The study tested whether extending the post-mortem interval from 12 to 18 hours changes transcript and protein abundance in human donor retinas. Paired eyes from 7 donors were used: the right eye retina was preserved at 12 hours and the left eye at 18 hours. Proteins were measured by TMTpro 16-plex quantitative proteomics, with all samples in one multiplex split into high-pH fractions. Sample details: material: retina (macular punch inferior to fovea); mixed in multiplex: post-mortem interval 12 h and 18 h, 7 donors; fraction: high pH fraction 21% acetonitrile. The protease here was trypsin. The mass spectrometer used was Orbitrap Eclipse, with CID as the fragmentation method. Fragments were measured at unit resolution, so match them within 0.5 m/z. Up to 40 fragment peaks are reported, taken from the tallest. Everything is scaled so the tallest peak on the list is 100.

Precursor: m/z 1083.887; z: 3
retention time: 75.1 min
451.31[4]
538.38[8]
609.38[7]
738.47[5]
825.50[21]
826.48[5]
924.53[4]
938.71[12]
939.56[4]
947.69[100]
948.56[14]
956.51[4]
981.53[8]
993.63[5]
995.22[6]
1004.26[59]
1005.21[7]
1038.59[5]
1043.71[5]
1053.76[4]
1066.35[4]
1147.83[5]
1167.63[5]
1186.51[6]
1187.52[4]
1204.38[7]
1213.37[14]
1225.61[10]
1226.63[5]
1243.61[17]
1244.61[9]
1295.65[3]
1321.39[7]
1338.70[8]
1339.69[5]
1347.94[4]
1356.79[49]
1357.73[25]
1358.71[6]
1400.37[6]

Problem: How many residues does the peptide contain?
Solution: The peptide has 27 residues.

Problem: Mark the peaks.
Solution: 451.31 [y1], 538.38 [y2], 609.38 [y3], 738.47 [y4], 825.50 [y5], 826.48 [y5 13C], 924.53 [y6], 938.71 [y15-H2O++], 947.69 [y15++], 956.51 [b8], 995.22 [y16-H2O++], 1004.26 [y16++], 1038.59 [y7], 1053.76 [y17++], 1147.83 [y19++], 1167.63 [y8], 1213.37 [b22++], 1225.61 [b11-H2O], 1243.61 [b11], 1244.61 [b11 13C], 1295.65 [y9], 1321.39 [b24++], 1338.70 [b12-H2O], 1356.79 [b25++ or b12], 1400.37 [b26++]

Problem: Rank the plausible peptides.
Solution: EHEYLGNLSTVLPTEGTLQENVSEASK[+304.2071] (0.99)

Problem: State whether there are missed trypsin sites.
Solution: Zero missed sites.

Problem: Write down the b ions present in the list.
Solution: b8, b11, b22, b24 and b26.

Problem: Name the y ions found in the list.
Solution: y1, y2, y3, y4, y5, y6, y7, y8, y9, y15, y16, y17 and y19.

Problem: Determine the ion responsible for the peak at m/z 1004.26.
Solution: m/z 1004.26, ion y16++, the last 16 residues (LPTEGTLQENVSEASK), charge 2+.